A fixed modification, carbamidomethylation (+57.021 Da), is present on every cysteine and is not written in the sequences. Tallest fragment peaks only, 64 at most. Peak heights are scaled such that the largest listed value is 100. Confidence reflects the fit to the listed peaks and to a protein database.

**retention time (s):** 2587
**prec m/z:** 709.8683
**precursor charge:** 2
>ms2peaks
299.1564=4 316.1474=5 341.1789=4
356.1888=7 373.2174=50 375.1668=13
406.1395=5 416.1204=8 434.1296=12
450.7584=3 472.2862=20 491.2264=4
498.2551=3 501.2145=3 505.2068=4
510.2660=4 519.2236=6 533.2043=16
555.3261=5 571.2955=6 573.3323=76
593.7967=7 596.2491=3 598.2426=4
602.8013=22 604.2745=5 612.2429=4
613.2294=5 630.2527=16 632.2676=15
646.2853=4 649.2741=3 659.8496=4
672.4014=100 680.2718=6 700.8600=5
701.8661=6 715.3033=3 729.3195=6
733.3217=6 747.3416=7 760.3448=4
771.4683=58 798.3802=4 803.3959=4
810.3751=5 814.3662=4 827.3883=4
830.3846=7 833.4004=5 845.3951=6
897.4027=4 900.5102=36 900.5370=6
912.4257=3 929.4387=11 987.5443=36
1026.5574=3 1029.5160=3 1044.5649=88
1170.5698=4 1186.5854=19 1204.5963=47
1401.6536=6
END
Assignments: 316.15 [SEV internal]; 356.19 [y(3)-NH3]; 373.22 [y(3)]; 375.17 [b(3)]; 434.13 [CGSE internal]; 450.76 [y(8)^2]; 472.29 [y(4)]; 491.23 [a(5)]; 501.21 [b(5)-H2O]; 519.22 [b(5)]; 555.33 [y(5)-H2O]; 573.33 [y(5)]; 593.80 [y(11)-H2O^2]; 602.80 [y(11)^2]; 630.25 [b(6)-H2O]; 672.40 [y(6)]; 700.86 [prec-H2O^2]; 729.32 [b(7)-H2O]; 771.47 [y(7)]; 900.51 [y(8)]; 929.44 [b(9)-H2O]; 987.54 [y(9)]; 1026.56 [y(10)-H2O]; 1044.56 [y(10)]; 1186.59 [y(11)-H2O]; 1204.60 [y(11)]
Ranked matches:
1. TLCGSEVVTVPTR - 99%
Modified residues: only the fixed ones; Molecular formula: C59H103N17O21S; Monoisotopic mass: 1417.7235 Da; Explained intensity: 77%; Residues the ladder does not order: T1-L2, P11-R13

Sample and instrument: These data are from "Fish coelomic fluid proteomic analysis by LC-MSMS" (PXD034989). Protease: trypsin. Instrument | timsTOF Pro.